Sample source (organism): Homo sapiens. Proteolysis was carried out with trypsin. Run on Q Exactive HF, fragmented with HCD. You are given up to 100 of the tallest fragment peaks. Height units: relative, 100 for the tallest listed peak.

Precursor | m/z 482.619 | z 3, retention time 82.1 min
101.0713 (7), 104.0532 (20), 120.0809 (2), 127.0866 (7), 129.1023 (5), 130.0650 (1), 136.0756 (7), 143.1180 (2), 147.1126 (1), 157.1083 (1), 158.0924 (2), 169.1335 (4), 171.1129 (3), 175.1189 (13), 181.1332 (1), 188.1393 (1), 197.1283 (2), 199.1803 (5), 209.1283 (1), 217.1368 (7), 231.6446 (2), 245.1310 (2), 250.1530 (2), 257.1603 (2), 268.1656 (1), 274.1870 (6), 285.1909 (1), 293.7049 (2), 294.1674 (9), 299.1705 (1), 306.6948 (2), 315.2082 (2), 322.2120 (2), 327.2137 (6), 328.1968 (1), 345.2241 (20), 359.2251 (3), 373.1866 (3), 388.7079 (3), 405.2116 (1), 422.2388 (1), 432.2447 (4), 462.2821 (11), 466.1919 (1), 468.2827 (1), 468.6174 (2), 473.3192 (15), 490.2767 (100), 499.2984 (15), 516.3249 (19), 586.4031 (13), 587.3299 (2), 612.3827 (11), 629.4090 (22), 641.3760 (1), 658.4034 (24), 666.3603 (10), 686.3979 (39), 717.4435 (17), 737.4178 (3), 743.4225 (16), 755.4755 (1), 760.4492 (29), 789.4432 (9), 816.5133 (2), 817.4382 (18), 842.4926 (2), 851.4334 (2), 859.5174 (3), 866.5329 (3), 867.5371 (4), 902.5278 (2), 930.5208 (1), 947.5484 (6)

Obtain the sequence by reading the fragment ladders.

With a charge of 3+, the precursor at m/z 482.619 amounts to 1444.835 Da as a neutral molecule.

y ladder, read from the C-terminal end, beginning with water plus a proton (19.018):
y1 175.1189: +156.1011 = R
y2 274.1870: +99.0681 = V
y3 345.2241: +71.0371 = A
y4 516.3249: +171.1008 = K(+43.01)
y5 629.4090: +113.0841 = L/I
y6 760.4492: +131.0402 = M
y7 859.5174: +99.0682 = V
Subtracting the last y ion from MH+: 586.33 = a gap (residues unknown)

b series read N-terminus first; origin at a proton (1.007):
b? 327.2137: +326.2064 = a gap (residues unknown)
b? 490.2767: +163.0630 = Y
b? 587.3299: +97.0532 = P
b? 686.3979: +99.0680 = V
b? 817.4382: +131.0403 = M
b? 930.5208: +113.0826 = L/I

Putting the steps together: (326.2064 Da)YPVMLK(carb)AVR. This is not a full sequence. Read L as L or I.

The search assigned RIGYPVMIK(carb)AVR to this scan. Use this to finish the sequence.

The gap of 326.2064 is RIG, calculated 326.207.
The peptide's calculated mass is 1444.834 Da.

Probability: 0.90
Peaks accounted for:
Imm-M	104.05
b2-NH3(2+)	127.09
Imm-Y	136.08
internal-IG-CO	143.12
y1-H2O	157.11
y1-NH3	158.09
internal-PV-CO	169.13
internal-IG	171.11
y1	175.12
internal-PV	197.13
internal-MI-CO	217.14
internal-MI	245.13
y4-NH3(2+)	250.15
y2-NH3	257.16
y2	274.19
internal-IK(carb)	285.19
b5(2+)	294.17
y5-NH3(2+)	306.69
y5(2+)	315.21
b3	327.21
y3-NH3	328.20
y3	345.22
a4	462.28
b4	490.28
y4-NH3	499.30
y4	516.32
b5	587.33
y5-NH3	612.38
y5	629.41
a6	658.40
b6	686.40
y6-NH3	743.42
y6	760.45
a7	789.44
b7	817.44
y7-NH3	842.49
y7	859.52
a8	902.53
b8	930.52